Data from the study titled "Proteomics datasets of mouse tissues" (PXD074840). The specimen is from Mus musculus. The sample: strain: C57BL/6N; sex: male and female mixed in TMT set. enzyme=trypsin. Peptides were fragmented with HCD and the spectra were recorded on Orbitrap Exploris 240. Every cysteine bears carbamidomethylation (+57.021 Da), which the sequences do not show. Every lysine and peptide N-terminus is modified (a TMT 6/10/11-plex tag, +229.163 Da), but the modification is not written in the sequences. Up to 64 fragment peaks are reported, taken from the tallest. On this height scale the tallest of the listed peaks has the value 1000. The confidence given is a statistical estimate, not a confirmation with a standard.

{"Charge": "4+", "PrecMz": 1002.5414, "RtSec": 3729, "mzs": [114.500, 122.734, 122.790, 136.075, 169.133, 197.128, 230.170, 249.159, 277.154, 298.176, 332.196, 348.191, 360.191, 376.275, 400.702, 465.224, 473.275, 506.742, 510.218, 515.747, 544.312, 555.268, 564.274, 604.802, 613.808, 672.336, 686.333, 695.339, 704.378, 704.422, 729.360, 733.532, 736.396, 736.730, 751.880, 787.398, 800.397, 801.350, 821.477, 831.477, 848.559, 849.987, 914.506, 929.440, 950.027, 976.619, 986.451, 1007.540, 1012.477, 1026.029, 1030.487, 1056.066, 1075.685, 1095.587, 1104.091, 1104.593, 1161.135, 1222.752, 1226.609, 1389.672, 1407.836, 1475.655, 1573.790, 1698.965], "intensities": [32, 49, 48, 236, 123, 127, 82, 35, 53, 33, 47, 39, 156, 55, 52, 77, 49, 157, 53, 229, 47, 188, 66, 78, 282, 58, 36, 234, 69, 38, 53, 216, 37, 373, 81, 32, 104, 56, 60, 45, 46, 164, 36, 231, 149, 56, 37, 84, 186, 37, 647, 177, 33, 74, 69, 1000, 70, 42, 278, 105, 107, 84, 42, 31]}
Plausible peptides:
1) SPEEGAETPVYLALLPPDAEGPHGQFVQDKK (confident)
Mods: only the fixed ones
Precursor error: +1.7 ppm
Intensity explained: 73%
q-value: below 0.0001
Taxon: Mus musculus
Neutral mass: 4006.136 Da
Residues the ladder does not order: S1-E4, P9-V10, L12-A13, P22-H23, G24-Q25
Ions assigned: {"imm Y": 136.075, "int(PV-CO)": 169.133, "int(PV)": 197.128, "whole tag": 230.170, "int(YL-CO)": 249.159, "int(YL)": 277.154, "int(TPV)": 298.176, "int(YLA)": 348.191, "int(PVY)": 360.191, "y1": 376.275, "int(PVYL)": 473.275, "int(PPDAE)": 510.218, "int(PVYLA)": 544.312, "b4": 672.336, "y15³⁺": 704.378, "y8²⁺": 704.422, "b5": 729.360, "y2": 733.532, "y16³⁺": 736.730, "b6": 800.397, "y10²⁺": 821.477, "y3": 848.559, "y11²⁺": 849.987, "y12²⁺": 914.506, "b7": 929.440, "y13²⁺": 950.027, "y4": 976.619, "y14²⁺": 1007.540, "b8-H2O": 1012.477, "b8": 1030.487, "y15²⁺": 1056.066, "y5": 1075.685, "y16-H2O²⁺": 1095.587, "y16²⁺": 1104.593, "y17²⁺": 1161.135, "y6": 1222.752, "b10": 1226.609, "b11": 1389.672, "y8": 1407.836, "b13": 1573.790, "y11": 1698.965}